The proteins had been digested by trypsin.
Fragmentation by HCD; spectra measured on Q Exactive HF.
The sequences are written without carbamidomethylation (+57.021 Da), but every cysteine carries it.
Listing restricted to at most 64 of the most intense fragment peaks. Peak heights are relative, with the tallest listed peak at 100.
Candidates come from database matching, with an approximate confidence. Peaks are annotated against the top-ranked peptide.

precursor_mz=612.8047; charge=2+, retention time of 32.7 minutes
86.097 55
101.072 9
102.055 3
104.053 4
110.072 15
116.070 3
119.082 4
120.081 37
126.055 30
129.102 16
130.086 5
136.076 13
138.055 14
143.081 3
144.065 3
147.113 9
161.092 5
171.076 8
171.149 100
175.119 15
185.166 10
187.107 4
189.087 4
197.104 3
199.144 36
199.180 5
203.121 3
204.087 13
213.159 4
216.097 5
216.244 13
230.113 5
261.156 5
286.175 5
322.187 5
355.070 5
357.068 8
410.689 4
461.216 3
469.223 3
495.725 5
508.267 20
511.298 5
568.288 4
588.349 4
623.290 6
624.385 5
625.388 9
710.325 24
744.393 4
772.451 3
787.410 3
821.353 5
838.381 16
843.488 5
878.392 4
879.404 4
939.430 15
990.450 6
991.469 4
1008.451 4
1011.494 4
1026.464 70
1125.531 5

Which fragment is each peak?
175.119 [y_1]; 322.187 [y_2]; 508.267 [y_3]; 623.290 [y_4]; 710.325 [y_5]; 838.381 [y_6]; 939.430 [y_7]; 1026.464 [y_8]; 1125.531 [y_9]; 199.144 [b_2]; 286.175 [b_3]; 821.353 [y_6-17]; 410.689 [y_6-18^2+]; 461.216 [y_7-18^2+]; 1008.451 [y_8-18]; 171.149 [a_2]; 161.092 [int. ST-28]; 171.076 [int. ST-18]; 187.107 [int. VS]; 189.087 [int. ST]; 216.097 [int. QS]; 230.113 [int. TQ]; 101.072 [imm Q]; 120.081 [imm F]

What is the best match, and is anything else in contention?
- VVSTQSDWFR: 0.99

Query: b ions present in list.
b2 and b3.

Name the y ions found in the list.
y1, y2, y3, y4, y5, y6, y7, y8 and y9.

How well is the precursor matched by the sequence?
The computed m/z is 612.8040; the error is therefore +1.1 ppm.